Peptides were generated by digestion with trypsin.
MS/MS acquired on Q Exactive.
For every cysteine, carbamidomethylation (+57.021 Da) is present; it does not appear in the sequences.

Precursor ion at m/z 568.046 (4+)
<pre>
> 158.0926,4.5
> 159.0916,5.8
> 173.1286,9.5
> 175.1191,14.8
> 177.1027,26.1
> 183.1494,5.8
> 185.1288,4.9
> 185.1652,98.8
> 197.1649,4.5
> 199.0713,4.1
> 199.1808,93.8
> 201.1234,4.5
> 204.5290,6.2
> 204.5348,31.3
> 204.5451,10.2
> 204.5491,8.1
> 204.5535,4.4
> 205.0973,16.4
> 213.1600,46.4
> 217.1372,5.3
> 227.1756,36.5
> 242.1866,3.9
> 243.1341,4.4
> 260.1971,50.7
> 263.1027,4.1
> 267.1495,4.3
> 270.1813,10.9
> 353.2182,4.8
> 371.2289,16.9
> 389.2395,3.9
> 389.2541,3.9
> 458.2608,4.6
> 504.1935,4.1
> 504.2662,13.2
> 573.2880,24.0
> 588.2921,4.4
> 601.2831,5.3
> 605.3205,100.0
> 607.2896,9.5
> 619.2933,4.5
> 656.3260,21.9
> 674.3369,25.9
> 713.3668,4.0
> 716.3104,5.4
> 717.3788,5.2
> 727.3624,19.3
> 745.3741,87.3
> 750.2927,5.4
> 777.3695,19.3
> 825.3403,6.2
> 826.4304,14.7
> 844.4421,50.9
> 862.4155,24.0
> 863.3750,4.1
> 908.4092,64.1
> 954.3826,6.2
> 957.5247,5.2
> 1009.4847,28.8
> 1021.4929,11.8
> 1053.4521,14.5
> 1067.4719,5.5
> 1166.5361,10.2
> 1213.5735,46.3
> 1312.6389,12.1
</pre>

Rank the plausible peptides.
KLESDTAVIVGFFDKDDEIK - 99%

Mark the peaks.
b2 at 242.1866; y2 at 260.1971; internal IVG at 270.1813; b3-H2O at 353.2182; b3 at 371.2289; y3 at 389.2395; b4 at 458.2608; y4 at 504.2662; b5 at 573.2880; y5-H2O at 601.2831; y10 2+ at 607.2896; y5 at 619.2933; b6-H2O at 656.3260; b6 at 674.3369; y12 2+ at 713.3668; a7 at 717.3788; b7-H2O at 727.3624; b7 at 745.3741; b8-H2O at 826.4304; b8 at 844.4421; y7 at 862.4155; b9 at 957.5247; y8 at 1009.4847; y10 at 1213.5735; y11 at 1312.6389

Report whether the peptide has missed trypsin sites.
The peptide has 2, after K1 and K15.

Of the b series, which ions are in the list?
b2, b3, b4, b5, b6, b7, b8 and b9.

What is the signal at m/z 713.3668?
The peak at m/z 713.3668 is the ion y12 2+, which here means the last 12 residues (IVGFFDKDDEIK), charge 2+.